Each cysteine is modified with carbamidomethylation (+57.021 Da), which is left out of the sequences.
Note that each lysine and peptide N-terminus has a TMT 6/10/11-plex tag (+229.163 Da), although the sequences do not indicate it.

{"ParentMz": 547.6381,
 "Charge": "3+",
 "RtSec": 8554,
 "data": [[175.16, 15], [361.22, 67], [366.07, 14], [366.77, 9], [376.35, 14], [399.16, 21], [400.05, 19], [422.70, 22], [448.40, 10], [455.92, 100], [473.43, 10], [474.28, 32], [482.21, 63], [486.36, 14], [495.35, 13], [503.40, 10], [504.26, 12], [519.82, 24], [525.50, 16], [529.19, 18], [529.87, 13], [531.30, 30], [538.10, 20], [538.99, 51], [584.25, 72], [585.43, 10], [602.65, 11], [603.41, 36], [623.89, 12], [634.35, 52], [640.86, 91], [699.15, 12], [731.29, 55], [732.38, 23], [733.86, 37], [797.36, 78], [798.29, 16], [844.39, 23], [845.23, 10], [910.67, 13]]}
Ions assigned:
175.16,y1
361.22,y2
474.28,y3
603.41,y4
731.29,y5
366.07,y5++
844.39,y6
422.70,y6++
504.26,y7++
634.35,b4
797.36,b5
399.16,b5++
910.67,b6
455.92,b6++
519.82,b7++
584.25,b8++
640.86,b9++
733.86,b10++
495.35,y7-H2O++
503.40,b3-H2O
732.38,y5 iso1
798.29,b5 iso1
845.23,y6 iso1
First choice: GAYLYLQELWR
Certainty: confident, 99%
Precursor error: -0.0 ppm | Backbone bonds with an ion: 7 of 10 | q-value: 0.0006 | Species: Paratrimastix pyriformis | Stretches of unproven order: G1-L4

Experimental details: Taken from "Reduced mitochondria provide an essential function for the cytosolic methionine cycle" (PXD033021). Material from Paratrimastix pyriformis was analysed. Recorded for this sample: material: cells; tmt channels: differential centrifugation subcellular fractions (LOPIT). Proteins were cut into peptides with trypsin. Which instrument and fragmentation? Orbitrap Fusion and CID. Fragments were measured at unit resolution, so match them within 0.5 m/z.